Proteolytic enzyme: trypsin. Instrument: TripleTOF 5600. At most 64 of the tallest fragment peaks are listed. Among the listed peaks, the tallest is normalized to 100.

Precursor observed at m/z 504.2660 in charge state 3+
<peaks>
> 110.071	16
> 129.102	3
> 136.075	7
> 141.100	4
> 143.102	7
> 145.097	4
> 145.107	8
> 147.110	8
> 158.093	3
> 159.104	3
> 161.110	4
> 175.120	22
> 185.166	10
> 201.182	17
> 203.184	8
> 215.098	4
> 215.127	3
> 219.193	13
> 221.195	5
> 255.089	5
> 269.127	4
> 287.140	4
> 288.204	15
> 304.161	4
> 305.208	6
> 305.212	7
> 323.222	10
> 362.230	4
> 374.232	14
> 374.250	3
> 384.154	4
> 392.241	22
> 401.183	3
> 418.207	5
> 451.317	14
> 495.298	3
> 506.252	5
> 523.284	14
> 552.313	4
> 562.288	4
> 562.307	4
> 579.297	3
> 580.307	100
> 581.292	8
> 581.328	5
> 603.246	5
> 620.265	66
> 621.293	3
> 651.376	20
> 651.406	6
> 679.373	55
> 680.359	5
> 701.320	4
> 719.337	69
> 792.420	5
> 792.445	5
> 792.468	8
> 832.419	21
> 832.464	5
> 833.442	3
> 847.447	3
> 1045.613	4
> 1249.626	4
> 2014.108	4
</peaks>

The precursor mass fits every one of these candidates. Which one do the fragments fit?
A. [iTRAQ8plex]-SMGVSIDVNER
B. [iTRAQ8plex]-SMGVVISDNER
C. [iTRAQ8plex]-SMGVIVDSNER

C, peptide [iTRAQ8plex]-SMGVIVDSNER. b and y ions matched in the spectrum: 8 for A, 9 for B and 11 for C.

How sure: near certain
Ions assigned: b3 at 580.307, y6 at 719.337, y5 at 620.265, b4 at 679.373, b1 at 392.241, y1 at 175.120, y7 at 832.419, b2 at 523.284, b5 at 792.468, tag ion at 305.212, y5-NH3 at 603.246, y3 at 418.207, b3-H2O at 562.288, y2-NH3 at 287.140, a3 at 552.313, y6-H2O at 701.320, y2 at 304.161, a2 at 495.298, y1-NH3 at 158.093, y3-NH3 at 401.183